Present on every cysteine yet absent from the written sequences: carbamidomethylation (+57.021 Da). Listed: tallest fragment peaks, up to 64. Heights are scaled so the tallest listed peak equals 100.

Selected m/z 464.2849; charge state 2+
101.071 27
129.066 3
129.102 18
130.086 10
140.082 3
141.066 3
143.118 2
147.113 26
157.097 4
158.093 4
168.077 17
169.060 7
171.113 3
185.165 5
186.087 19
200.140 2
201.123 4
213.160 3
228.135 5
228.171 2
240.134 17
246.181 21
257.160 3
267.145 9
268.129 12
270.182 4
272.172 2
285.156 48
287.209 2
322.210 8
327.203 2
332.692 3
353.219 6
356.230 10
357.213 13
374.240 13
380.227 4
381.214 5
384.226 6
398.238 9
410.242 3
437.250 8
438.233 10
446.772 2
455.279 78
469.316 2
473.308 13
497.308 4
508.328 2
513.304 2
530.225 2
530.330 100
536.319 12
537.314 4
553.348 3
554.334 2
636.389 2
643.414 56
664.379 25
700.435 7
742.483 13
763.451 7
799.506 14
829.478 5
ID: QGVLGVQVK
How sure: 0.99
Mods: none | Monoisotopic mass: 926.5549 Da | Bond coverage: 8 of 8 | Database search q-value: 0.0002 | Organism: Ramazzottius varieornatus | Observed mass: 926.555 Da
Interpreted peaks: 147.113 is y1, 246.181 is y2, 374.240 is y3, 473.308 is y4, 530.330 is y5, 643.414 is y6, 322.210 is y6++, 742.483 is y7, 799.506 is y8, 186.087 is b2, 285.156 is b3, 398.238 is b4, 554.334 is b6, 129.102 is y1-H2O, 130.086 is y1-NH3, 228.171 is y2-H2O, 356.230 is y3-H2O, 357.213 is y3-NH3, 513.304 is y5-NH3, 168.077 is b2-H2O, 169.060 is b2-NH3, 267.145 is b3-H2O, 268.129 is b3-NH3, 380.227 is b4-H2O, 381.214 is b4-NH3, 437.250 is b5-H2O, 438.233 is b5-NH3, 536.319 is b6-H2O, 664.379 is b7-H2O, 763.451 is b8-H2O, 101.071 is a1, 158.093 is a2, 257.160 is a3, 455.279 is prec-H2O++, 143.118 is int LG-CO, 157.097 is int GV, 171.113 is int LG, 185.165 is int VL-CO, 200.140 is int VQ-CO, 213.160 is int VL, 228.135 is int VQ, 270.182 is int GVL, 327.203 is int VQV, 384.226 is int GVQV

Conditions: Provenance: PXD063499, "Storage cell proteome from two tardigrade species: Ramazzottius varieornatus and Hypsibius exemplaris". Species in the dataset: Ramazzottius varieornatus and Hypsibius exemplaris. Enzyme: trypsin. Instrument used: Orbitrap Exploris 480. Fragmentation used: HCD.